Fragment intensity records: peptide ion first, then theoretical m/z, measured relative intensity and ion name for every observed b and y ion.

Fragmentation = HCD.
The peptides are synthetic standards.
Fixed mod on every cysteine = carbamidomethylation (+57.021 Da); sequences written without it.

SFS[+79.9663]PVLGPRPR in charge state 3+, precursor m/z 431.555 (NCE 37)
(175.119 30%) [y1] / (235.108 10%) [b2] / (263.166 6%) [y4 2+] / (272.172 27%) [y2] / (291.677 27%) [y5 2+] / (348.219 57%) [y6 2+] /
(397.753 84%) [y7 2+] / (446.280 100%) [y8 2+] / (525.326 9%) [y4] / (582.347 37%) [y5] / (695.431 35%) [y6] / (794.500 12%) [y7]

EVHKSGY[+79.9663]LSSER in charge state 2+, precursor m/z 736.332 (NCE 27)
(175.119 10%) [y1] / (366.177 36%) [b3] / (391.194 2%) [y3] / (478.226 6%) [y4] / (494.272 25%) [b4] / (553.748 11%) [y9 2+] /
(581.304 7%) [b5] / (591.310 6%) [y5] / (622.277 100%) [y10 2+] / (671.811 21%) [y11 2+] / (834.339 3%) [y6] / (881.355 2%) [b7] /
(891.361 24%) [y7] / (978.393 92%) [y8] / (1106.488 34%) [y9] / (1243.547 3%) [y10] / (1297.546 4%) [b11]

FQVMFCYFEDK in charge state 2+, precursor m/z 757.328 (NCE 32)
(147.113 4%) [y1] / (262.140 11%) [y2] / (276.134 100%) [b2] / (375.203 22%) [b3] / (391.182 7%) [y3] / (506.243 1%) [b4] /
(538.251 21%) [y4] / (570.230 2%) [y8 2+] / (701.314 17%) [y5] / (861.345 23%) [y6] / (1008.413 32%) [y7] / (1139.454 35%) [y8] /
(1238.522 41%) [y9]

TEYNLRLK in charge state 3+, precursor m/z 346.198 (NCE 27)
(147.113 18%) [y1] / (231.098 16%) [b2] / (260.197 6%) [y2] / (265.195 3%) [y4 2+] / (322.216 17%) [y5 2+] / (403.748 100%) [y6 2+] /
(416.298 19%) [y3] / (468.269 37%) [y7 2+] / (529.382 43%) [y4] / (643.425 73%) [y5] / (806.488 5%) [y6]

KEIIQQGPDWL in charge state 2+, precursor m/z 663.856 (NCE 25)
(132.102 9%) [y1] / (258.145 8%) [b2] / (318.181 28%) [y2] / (371.229 29%) [b3] / (399.229 2%) [b7 2+] / (433.208 1%) [y3] /
(484.313 61%) [b4] / (505.269 10%) [b9 2+] / (530.261 15%) [y4] / (587.282 36%) [y5] / (598.309 45%) [b10 2+] / (612.372 25%) [b5] /
(715.341 22%) [y6] / (740.430 38%) [b6] / (797.452 20%) [b7] / (843.400 29%) [y7] / (894.504 2%) [b8] / (956.484 11%) [y8] /
(1009.531 100%) [b9] / (1069.568 2%) [y9] / (1195.611 20%) [b10]

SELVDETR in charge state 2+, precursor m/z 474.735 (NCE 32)
(175.119 9%) [y1] / (217.082 100%) [b2] / (276.167 33%) [y2] / (310.156 1%) [y5 2+] / (330.166 20%) [b3] / (366.698 1%) [y6 2+] /
(405.209 28%) [y3] / (520.236 78%) [y4] / (619.305 90%) [y5] / (732.389 97%) [y6] / (861.431 2%) [y7]

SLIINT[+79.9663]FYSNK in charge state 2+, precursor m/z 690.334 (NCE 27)
(147.113 21%) [y1] / (201.123 87%) [b2] / (261.156 9%) [y2] / (314.207 82%) [b3] / (348.188 29%) [y3] / (427.292 11%) [b4] /
(511.251 23%) [y4] / (533.734 12%) [y8 2+] / (590.276 27%) [y9 2+] / (953.376 72%) [y7] / (1066.460 100%) [y8] / (1179.545 61%) [y9]

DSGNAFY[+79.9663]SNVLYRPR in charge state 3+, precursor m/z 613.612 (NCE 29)
(175.119 1%) [y1] / (203.066 13%) [b2] / (260.088 1%) [b3] / (272.172 8%) [y2] / (352.714 4%) [y5 2+] / (374.131 7%) [b4] /
(402.248 2%) [y6 2+] / (428.273 5%) [y3] / (445.168 9%) [b5] / (459.269 5%) [y7 2+] / (502.785 26%) [y8 2+] / (591.336 6%) [y4] /
(624.300 73%) [y9 2+] / (697.834 100%) [y10 2+] / (704.420 14%) [y5] / (733.353 78%) [y11 2+] / (790.375 18%) [y12 2+] / (803.489 1%) [y6] /
(818.885 35%) [y13 2+] / (862.401 1%) [y14 2+] / (1247.593 1%) [y9]

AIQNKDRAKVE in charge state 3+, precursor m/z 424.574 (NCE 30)
(148.060 24%) [y1] / (185.128 22%) [b2] / (247.129 16%) [y2] / (301.685 5%) [y5 2+] / (359.198 3%) [y6 2+] / (413.730 3%) [b7 2+] /
(423.246 9%) [y7 2+] / (480.267 45%) [y8 2+] / (513.296 9%) [b9 2+] / (544.296 100%) [y9 2+] / (562.830 5%) [b10 2+] / (600.838 22%) [y10 2+] /
(602.362 9%) [y5] / (717.389 10%) [y6] / (845.484 9%) [y7] / (959.527 7%) [y8]

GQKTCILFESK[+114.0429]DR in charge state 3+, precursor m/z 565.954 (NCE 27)
(175.119 6%) [y1] / (186.087 7%) [b2] / (288.134 3%) [b5 2+] / (290.146 8%) [y2] / (310.162 6%) [y4 2+] / (314.182 2%) [b3] /
(344.676 8%) [b6 2+] / (374.683 3%) [y5 2+] / (401.218 6%) [b7 2+] / (415.230 2%) [b4] / (448.217 17%) [y6 2+] / (474.752 2%) [b8 2+] /
(504.759 6%) [y7 2+] / (532.284 14%) [y3] / (539.273 2%) [b9 2+] / (575.261 23%) [b5] / (619.316 68%) [y4] / (688.345 60%) [b6] /
(691.840 3%) [y10 2+] / (748.358 79%) [y5] / (755.888 19%) [y11 2+] / (801.429 31%) [b7] / (895.427 100%) [y6] / (948.497 6%) [b8] /
(1008.511 17%) [y7] / (1077.540 2%) [b9] / (1121.595 1%) [y8]

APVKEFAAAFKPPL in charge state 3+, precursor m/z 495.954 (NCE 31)
(169.097 6%) [b2] / (229.155 10%) [y2] / (268.166 3%) [b3] / (301.189 5%) [y5 2+] / (326.207 100%) [y3] / (336.689 6%) [b6 2+] /
(372.208 8%) [b7 2+] / (407.727 5%) [b8 2+] / (454.302 15%) [y4] / (525.303 4%) [b5] / (601.371 16%) [y5] / (609.848 3%) [y11 2+] /
(629.353 4%) [b12 2+] / (659.382 3%) [y12 2+] / (672.408 16%) [y6] / (707.908 2%) [y13 2+] / (743.409 21%) [b7] / (814.446 12%) [b8] /
(885.483 2%) [b9] / (961.551 1%) [y9]

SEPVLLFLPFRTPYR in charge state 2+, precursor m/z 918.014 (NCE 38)
(175.119 55%) [y1] / (217.082 32%) [b2] / (314.135 37%) [b3] / (413.203 31%) [b4] / (435.235 21%) [y3] / (468.756 12%) [y7 2+] /
(525.298 7%) [y8 2+] / (526.287 29%) [b5] / (536.283 15%) [y4] / (598.832 4%) [y9 2+] / (639.371 10%) [b6] / (655.374 8%) [y10 2+] /
(711.916 11%) [y11 2+] / (786.440 2%) [b7] / (809.977 100%) [y13 2+] / (874.498 3%) [y14 2+] / (936.505 25%) [y7] / (1049.589 11%) [y8] /
(1196.657 12%) [y9] / (1309.742 11%) [y10] / (1422.826 3%) [y11] / (1660.910 3%) [b14]